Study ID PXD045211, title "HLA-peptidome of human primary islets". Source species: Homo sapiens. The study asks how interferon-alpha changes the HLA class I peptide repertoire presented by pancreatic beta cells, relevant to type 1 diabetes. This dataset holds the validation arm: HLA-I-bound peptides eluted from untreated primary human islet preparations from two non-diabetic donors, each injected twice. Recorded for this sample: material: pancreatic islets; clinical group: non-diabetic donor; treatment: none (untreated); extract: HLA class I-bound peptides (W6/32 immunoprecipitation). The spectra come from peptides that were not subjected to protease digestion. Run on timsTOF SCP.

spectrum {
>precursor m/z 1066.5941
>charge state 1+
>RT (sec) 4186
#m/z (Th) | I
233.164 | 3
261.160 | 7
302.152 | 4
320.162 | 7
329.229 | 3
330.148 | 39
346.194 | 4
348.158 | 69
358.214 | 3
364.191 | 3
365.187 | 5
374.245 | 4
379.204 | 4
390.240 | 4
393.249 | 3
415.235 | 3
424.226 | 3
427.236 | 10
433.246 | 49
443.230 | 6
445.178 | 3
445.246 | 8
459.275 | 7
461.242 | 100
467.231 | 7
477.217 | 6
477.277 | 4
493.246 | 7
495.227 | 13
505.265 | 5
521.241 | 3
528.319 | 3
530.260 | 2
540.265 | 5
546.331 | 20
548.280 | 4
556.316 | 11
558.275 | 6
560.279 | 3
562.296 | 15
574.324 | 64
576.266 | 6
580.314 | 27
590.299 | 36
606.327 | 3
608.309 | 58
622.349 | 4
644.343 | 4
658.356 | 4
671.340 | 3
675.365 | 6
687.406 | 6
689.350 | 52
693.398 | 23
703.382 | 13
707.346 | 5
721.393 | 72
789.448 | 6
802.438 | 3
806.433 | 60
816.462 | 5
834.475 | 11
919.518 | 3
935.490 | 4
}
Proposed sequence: FLPSYIIDV (very strong, 99%)
Calculated mass: 1065.5746 Da; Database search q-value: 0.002; Organism: Homo sapiens; Stretches of unproven order: D8-V9
Labelled peaks: {"LPSY internal": 461.24, "b6": 721.39, "PSY internal": 348.16, "PSYII internal": 574.32, "y7": 806.43, "b5": 608.31, "PSYIID internal": 689.35, "PSY-H2O internal": 330.15, "b5-H2O": 590.30, "a5": 580.31, "a6": 693.40, "b6-H2O": 703.38, "b7": 834.48, "b4-H2O": 427.24, "b4": 445.25, "b2": 261.16, "y4": 459.28, "YIID internal": 505.27, "b7-H2O": 816.46, "y3": 346.19, "SYII internal": 477.28, "y5": 622.35, "YII internal": 390.24, "a2": 233.16, "b3": 358.21, "SYI internal": 364.19, "y8": 919.52}